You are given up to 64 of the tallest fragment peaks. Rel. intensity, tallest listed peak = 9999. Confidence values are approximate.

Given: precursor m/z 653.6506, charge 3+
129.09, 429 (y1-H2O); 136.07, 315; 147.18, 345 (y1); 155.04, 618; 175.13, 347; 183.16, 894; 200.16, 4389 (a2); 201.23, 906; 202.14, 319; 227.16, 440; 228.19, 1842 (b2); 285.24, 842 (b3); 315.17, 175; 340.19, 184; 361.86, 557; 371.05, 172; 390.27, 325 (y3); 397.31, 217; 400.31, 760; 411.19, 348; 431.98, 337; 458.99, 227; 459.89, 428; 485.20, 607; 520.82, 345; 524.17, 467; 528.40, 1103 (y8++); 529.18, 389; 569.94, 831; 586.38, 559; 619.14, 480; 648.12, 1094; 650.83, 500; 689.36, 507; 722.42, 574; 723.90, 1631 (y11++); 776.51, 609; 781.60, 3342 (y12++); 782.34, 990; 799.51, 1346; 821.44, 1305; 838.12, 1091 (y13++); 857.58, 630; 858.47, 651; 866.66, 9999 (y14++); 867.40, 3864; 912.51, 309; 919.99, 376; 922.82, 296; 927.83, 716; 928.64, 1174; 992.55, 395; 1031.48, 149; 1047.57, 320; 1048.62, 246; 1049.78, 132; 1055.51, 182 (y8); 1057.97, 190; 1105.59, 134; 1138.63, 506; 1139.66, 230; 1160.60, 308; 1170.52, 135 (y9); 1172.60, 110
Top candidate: NLGIDFEDIRHMQNEK
Probability correct: 99%
Elemental formula: C83H131N25O28S | Mass error: -0.8 ppm | Backbone bonds with an ion: 8 of 15 | Residues the ladder does not order: N1-L2, F6-E7, I9-Q13, N14-E15

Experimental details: Sample source (organism): Homo sapiens. Sample conditions: strain: MDA-MB-231; material: cell lysate; treatment: plated on fibrillar type I collagen; time: 90 min on collagen; extract: anti-GFP immunoprecipitation (GFP-Trap), on-bead digest. enzyme=trypsin. Setup: Orbitrap Fusion, HCD. Low-resolution MS/MS; allow 0.5 m/z on fragment masses.